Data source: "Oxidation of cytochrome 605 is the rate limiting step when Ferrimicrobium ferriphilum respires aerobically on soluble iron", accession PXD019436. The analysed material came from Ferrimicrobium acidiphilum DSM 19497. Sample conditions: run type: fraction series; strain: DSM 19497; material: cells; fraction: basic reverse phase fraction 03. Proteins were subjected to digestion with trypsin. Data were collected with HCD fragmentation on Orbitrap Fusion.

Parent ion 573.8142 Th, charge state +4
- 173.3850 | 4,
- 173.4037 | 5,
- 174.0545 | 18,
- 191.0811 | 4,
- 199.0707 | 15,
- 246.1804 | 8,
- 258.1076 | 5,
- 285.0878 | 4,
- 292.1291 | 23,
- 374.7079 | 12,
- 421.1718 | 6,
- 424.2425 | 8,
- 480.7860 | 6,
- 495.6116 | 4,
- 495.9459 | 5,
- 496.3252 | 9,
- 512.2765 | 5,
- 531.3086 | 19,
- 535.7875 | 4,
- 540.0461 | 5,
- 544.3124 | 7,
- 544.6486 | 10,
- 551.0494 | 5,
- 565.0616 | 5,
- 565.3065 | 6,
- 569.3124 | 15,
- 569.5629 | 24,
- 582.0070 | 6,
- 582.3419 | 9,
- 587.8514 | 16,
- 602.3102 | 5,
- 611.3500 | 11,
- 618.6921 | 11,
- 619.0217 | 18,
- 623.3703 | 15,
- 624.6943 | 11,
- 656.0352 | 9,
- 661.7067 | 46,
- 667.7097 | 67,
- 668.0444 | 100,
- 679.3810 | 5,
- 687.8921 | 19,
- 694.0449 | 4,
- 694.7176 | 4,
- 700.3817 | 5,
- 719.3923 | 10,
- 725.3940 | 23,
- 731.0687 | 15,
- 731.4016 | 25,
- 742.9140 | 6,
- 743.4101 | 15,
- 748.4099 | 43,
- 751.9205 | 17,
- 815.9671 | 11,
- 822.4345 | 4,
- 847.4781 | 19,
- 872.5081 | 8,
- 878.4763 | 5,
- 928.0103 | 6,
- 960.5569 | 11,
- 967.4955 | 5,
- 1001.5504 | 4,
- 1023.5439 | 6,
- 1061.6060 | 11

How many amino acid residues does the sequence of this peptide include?
It contains 19 residues.

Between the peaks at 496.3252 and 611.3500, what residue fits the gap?
The residue matching the gap of 115.0248 is aspartate (D), residue mass 115.0269.

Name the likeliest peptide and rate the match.
TW(+3.99)EQLKQEALTLVHDHLVK [good]

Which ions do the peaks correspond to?
- 246.1804: y2
- 258.1076: int EQ
- 292.1291: b2
- 374.7079: y6^2+
- 421.1718: b3
- 424.2425: y7^2+
- 480.7860: y8^2+
- 496.3252: y4
- 531.3086: y9^2+
- 544.3124: y14^3+
- 544.6486: y14^3+ iso1
- 569.3124: parent-H2O^4+
- 569.5629: parent-NH3^4+
- 582.0070: y15^3+
- 582.3419: y15^3+ iso1
- 587.8514: y10^2+
- 611.3500: y5
- 623.3703: y11^2+
- 624.6943: y16^3+
- 667.7097: y17^3+
- 668.0444: y17^3+ iso1
- 679.3810: y12-NH3^2+
- 687.8921: y12^2+
- 731.0687: y18^3+
- 731.4016: y18^3+ iso1
- 742.9140: y13-H2O^2+
- 743.4101: y13-NH3^2+
- 748.4099: y6
- 751.9205: y13^2+
- 815.9671: y14^2+
- 847.4781: y7
- 872.5081: y15^2+
- 960.5569: y8
- 967.4955: b16^2+
- 1061.6060: y9

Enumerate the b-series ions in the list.
b2, b3 and b16.